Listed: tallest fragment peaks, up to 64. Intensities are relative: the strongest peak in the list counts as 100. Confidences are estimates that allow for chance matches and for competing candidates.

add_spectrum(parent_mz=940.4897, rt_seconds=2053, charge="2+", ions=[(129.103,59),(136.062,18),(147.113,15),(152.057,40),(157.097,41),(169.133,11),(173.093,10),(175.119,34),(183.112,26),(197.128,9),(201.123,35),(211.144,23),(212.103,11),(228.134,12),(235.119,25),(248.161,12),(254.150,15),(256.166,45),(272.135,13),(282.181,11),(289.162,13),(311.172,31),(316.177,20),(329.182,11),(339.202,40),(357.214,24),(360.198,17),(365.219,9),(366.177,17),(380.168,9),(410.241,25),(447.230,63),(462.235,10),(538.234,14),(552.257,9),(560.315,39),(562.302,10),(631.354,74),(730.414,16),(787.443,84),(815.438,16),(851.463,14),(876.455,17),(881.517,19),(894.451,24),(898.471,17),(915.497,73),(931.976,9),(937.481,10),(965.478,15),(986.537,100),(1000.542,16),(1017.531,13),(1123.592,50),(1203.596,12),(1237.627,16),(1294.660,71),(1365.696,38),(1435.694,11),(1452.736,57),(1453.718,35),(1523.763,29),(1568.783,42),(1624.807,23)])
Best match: GVVTASAGNHAQGVALSANR
Estimated confidence: 0.99
PTMs: none
Calculated mass: 1878.9660 Da
Mass error: -0.6 ppm
Intensity explained: 71%
Measured neutral mass: 1878.965 Da
Assigned peaks:
- y1+, 175.119
- y2+, 289.162
- y3+, 360.198
- y4+, 447.230
- y5+, 560.315
- y6+, 631.354
- y7+, 730.414
- y8+, 787.443
- y9+, 915.497
- y10+, 986.537
- y11+, 1123.592
- y11++, 562.302
- y12+, 1237.627
- y13+, 1294.660
- y14+, 1365.696
- y15+, 1452.736
- y16+, 1523.763
- y17+, 1624.807
- b2+, 157.097
- b3+, 256.166
- b4+, 357.214
- b10+, 894.451
- b11+, 965.478
- y2-NH3+, 272.135
- y9-NH3+, 898.471
- y15-NH3+, 1435.694
- b4-H2O+, 339.202
- b5-H2O+, 410.241
- a2+, 129.103
- a11+, 937.481
- precursor-NH3++, 931.976
- int TA, 173.093
- int VT-H2O, 183.112
- int VT, 201.123
- int GVA, 228.134
- int AGNH, 380.168

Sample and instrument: The study's record names Candida albicans and Proteus mirabilis HI4320. Sample details: strain: HI4320; medium: KBM cell culture medium; treatment: none (unconditioned medium); time: 5 h. Proteolysis: trypsin. Acquired on Q Exactive HF.